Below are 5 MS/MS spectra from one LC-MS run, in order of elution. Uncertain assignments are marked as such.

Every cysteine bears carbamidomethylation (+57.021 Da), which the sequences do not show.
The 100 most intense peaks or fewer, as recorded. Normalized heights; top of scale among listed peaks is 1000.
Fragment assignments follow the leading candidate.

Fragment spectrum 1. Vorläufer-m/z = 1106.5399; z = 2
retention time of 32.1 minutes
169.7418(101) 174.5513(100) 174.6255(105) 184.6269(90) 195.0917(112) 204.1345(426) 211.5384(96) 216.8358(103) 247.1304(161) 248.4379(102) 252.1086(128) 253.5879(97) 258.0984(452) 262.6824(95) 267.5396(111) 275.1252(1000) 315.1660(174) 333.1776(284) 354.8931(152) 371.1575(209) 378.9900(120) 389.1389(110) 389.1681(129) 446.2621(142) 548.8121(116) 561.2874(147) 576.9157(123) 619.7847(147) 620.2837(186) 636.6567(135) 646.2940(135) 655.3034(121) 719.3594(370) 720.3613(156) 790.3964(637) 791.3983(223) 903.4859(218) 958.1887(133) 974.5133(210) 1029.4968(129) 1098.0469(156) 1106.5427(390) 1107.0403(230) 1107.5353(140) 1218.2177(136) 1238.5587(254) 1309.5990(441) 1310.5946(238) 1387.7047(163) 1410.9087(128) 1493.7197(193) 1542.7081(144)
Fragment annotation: 204.1345 y2; 247.1304 a2; 252.1086 internal-HN; 275.1252 b2; 315.1660 y3-H2O; 333.1776 y3; 371.1575 b3-H2O; 389.1681 b3; 446.2621 y4; 561.2874 y5; 619.7847 b11++; 620.2837 b11++ M+1; 646.2940 b12-H2O++; 655.3034 b12++; 719.3594 y7; 720.3613 y7 M+1; 790.3964 y8; 791.3983 y8 M+1; 903.4859 y9; 974.5133 y10; 1029.4968 y20-NH3++; 1106.5427 prec++; 1107.0403 prec++ M+1; 1107.5353 prec++ M+2; 1238.5587 b11; 1309.5990 b12; 1310.5946 b12 M+1; 1387.7047 y14; 1493.7197 b14
Assignment: HHNAYTTN[Deamidated]LNAAIAGTDLEGK (toss-up); or HHNAYTTNLN[Deamidated]AAIAGTDLEGK (long shot)
The peaks do not settle the modification site.
Protein: Superoxide dismutase (Fjoh_1129, A5FKV6)

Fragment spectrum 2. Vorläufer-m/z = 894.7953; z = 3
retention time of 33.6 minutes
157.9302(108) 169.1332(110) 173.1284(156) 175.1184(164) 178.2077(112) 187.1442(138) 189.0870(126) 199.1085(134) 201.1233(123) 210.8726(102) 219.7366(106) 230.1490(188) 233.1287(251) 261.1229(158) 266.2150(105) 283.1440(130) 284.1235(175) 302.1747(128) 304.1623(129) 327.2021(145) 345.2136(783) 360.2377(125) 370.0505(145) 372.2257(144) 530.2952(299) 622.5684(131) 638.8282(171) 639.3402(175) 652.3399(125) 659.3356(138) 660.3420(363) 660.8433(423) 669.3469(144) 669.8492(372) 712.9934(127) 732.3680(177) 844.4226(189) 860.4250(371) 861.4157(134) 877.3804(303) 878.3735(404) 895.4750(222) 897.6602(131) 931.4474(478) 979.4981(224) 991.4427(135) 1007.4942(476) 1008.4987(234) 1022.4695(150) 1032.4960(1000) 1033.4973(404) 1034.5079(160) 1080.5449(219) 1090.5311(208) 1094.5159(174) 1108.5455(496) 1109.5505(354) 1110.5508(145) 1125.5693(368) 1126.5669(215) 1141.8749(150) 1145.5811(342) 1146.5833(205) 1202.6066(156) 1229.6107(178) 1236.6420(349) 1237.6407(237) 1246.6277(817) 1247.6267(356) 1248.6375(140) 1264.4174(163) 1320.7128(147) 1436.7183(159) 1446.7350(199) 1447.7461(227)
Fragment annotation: 173.1284 internal-TV-CO; 189.0870 internal-TS; 199.1085 internal-PT; 201.1233 internal-TV; 230.1490 y2-H2O; 233.1287 a2; 261.1229 b2; 327.2021 y3-H2O; 345.2136 y3; 530.2952 y5; 659.3356 y6; 660.3420 b12-H2O++; 660.8433 b12-H2O++ M+1; 669.3469 b12++; 732.3680 b6; 844.4226 y8; 860.4250 b8; 931.4474 y9; 979.4981 a9; 1007.4942 b9; 1008.4987 b9 M+1; 1032.4960 y10; 1033.4973 y10 M+1; 1034.5079 y10 M+2; 1080.5449 a10; 1090.5311 b10-H2O; 1108.5455 b10; 1109.5505 b10 M+1; 1110.5508 b10 M+2; 1145.5811 y11; 1146.5833 y11 M+1; 1229.6107 y12-NH3; 1236.6420 b11; 1237.6407 b11 M+1; 1246.6277 y12; 1247.6267 y12 M+1; 1248.6375 y12 M+2; 1446.7350 y14; 1447.7461 y14 M+1
Assignment: [Delta:H(2)C(2)]-YATDRVGAFTKTVTITSNAEGQPTK (very likely)
Precursor mass error: -0.7 ppm
Share of listed intensity explained: 66%
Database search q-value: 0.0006
Protein: DUF1573 domain-containing protein (Fjoh_1722, A5FJ62)

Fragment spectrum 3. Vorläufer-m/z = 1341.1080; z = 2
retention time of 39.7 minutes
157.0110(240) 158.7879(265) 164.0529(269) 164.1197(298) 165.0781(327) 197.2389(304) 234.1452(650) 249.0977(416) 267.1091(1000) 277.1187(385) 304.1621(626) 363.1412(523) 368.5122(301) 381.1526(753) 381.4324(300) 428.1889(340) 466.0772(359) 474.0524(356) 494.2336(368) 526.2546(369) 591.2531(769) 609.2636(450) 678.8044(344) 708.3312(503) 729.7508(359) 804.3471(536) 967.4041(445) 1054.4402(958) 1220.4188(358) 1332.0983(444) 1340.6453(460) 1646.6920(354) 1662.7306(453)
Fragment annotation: 234.1452 y2; 249.0977 b2-H2O; 267.1091 b2; 363.1412 b3-H2O; 381.1526 b3; 494.2336 b4; 526.2546 y4; 591.2531 b5-H2O; 609.2636 b5; 708.3312 b6; 804.3471 y6; 967.4041 y7; 1054.4402 y8; 1332.0983 prec-NH3++; 1646.6920 y13
Assignment: EHNIDVVNLSDYNISYYDYESK picked at isotope +1 (near certain)
Share of listed intensity explained: 57%
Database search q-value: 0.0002
Protein: NADPH-dependent FMN reductase (Fjoh_1183, A5FKQ7)

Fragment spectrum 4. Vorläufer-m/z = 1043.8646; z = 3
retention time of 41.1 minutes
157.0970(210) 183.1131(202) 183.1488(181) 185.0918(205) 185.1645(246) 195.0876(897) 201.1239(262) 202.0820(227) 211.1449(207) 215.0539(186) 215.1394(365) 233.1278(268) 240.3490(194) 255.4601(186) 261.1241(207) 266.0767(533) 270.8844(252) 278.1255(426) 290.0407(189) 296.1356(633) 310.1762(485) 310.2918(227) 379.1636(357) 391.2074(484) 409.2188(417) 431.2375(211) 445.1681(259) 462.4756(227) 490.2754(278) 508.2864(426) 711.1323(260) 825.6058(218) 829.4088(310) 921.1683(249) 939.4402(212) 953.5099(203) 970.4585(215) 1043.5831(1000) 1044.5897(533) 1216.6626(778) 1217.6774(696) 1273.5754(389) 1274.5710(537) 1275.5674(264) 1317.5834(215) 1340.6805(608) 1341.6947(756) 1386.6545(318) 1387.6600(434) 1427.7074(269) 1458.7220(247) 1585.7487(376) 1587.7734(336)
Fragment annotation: 195.0876 b2; 278.1255 b3-H2O; 296.1356 b3; 391.2074 b4-H2O; 409.2188 b4; 490.2754 b5-H2O; 508.2864 b5; 1274.5710 y11; 1275.5674 y11 M+1; 1387.6600 y12; 1585.7487 y14
Assignment: GHTIVPSAPIVLKDDPTLMFNNSGMAQFK picked at isotope +1 (very likely)
Share of listed intensity explained: 27%
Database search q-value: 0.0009
Protein: Alanine--tRNA ligase (alaS, A5FIP9)

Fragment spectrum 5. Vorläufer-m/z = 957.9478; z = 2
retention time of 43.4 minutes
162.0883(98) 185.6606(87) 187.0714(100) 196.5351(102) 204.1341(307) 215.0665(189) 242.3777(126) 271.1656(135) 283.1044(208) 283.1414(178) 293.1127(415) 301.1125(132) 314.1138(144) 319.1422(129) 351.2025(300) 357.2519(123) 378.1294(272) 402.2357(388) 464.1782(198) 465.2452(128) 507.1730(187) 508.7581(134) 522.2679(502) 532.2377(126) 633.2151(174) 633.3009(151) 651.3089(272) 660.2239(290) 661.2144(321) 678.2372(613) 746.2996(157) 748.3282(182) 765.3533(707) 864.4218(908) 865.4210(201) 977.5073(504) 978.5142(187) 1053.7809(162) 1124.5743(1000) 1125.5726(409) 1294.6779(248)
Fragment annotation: 187.0714 a2; 204.1341 y2; 215.0665 b2; 283.1044 internal-ENG-H2O; 293.1127 internal-YE; 301.1125 internal-ENG; 319.1422 internal-GNF; 351.2025 y3; 378.1294 b3; 464.1782 internal-YENG; 465.2452 y4; 507.1730 b4; 522.2679 y5; 633.3009 y6-H2O; 651.3089 y6; 660.2239 b6-H2O; 661.2144 b6-NH3; 678.2372 b6; 748.3282 y7-NH3; 765.3533 y7; 864.4218 y8; 865.4210 y8 M+1; 977.5073 y9; 978.5142 y9 M+1; 1124.5743 y10; 1125.5726 y10 M+1; 1294.6779 y12
Assignment: [Acetyl]-GDYENGIFIVNEGNFGK (very likely)
Precursor mass error: +0.8 ppm
Share of listed intensity explained: 81%
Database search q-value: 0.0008
Protein: Hypothetical lipoprotein (Fjoh_0092, A5FNU6)

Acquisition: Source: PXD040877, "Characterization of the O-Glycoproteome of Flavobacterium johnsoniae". Sample organism: Flavobacterium johnsoniae UW101. Proteins were digested with trypsin. Note that the instrument was Orbitrap Fusion Lumos.